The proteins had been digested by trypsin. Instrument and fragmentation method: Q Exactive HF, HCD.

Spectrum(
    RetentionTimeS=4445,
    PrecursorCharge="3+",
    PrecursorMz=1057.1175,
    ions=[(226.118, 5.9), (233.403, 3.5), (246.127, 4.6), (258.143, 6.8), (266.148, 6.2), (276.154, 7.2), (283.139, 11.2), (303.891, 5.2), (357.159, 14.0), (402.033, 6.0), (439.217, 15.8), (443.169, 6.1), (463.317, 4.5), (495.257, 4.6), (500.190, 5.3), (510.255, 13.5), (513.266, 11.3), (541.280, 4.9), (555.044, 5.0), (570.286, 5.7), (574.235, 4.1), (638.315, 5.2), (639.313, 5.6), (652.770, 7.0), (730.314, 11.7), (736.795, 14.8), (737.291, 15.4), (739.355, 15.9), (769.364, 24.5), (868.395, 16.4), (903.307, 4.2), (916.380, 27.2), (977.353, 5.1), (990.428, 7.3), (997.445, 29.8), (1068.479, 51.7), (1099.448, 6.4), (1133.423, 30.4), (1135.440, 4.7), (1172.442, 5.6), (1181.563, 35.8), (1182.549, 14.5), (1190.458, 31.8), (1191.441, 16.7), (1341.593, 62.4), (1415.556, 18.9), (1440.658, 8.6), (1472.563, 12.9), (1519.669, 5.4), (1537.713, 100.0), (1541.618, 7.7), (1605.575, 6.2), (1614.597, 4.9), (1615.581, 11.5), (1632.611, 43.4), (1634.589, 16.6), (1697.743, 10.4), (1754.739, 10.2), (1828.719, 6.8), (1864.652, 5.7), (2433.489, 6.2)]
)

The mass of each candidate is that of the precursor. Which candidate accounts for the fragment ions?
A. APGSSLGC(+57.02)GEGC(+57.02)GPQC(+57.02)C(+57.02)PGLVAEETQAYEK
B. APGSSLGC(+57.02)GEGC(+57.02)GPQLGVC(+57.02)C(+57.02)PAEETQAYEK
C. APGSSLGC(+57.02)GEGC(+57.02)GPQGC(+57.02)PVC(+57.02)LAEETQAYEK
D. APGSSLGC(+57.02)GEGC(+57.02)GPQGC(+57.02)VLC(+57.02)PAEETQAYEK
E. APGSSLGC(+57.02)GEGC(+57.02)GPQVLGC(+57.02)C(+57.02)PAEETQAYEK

The answer is C. Matched b and y ions stand at 18 for A, 18 for B, 27 for C, 23 for D and 18 for E.

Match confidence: highly likely
Explained peaks: 276.154: y2 +EK | 439.217: y3 +Y | 510.255: y4 +A | 638.315: y5 +Q | 739.355: y6 +T | 868.395: y7 +E | 997.445: y8 +E | 1068.479: y9 +A | 1181.563: y10 +L | 1341.593: y11 +C(+57.02) | 1440.658: y12 +V | 1537.713: y13 +P | 769.364: y13^2 | 1697.743: y14 +C(+57.02) | 1754.739: y15 +G | 990.428: y17^2 +PQ | 226.118: b3 +APG | 513.266: b6 +SSL | 570.286: b7 +G | 730.314: b8 +C(+57.02) | 916.380: b10 +GE | 1133.423: b12 +GC(+57.02) | 1190.458: b13 +G | 1415.556: b15 +PQ | 1472.563: b16 +G | 1632.611: b17 +C(+57.02) | 1828.719: b19 +PV | 258.143: y2-H2O | 495.257: b6-H2O | 1172.442: b13-H2O | 1614.597: b17-H2O | 1615.581: b17-NH3 | 283.139: internal GPQ | 357.159: internal C(+57.02)PV | 443.169: internal C(+57.02)GPQ | 541.280: internal PVC(+57.02)LA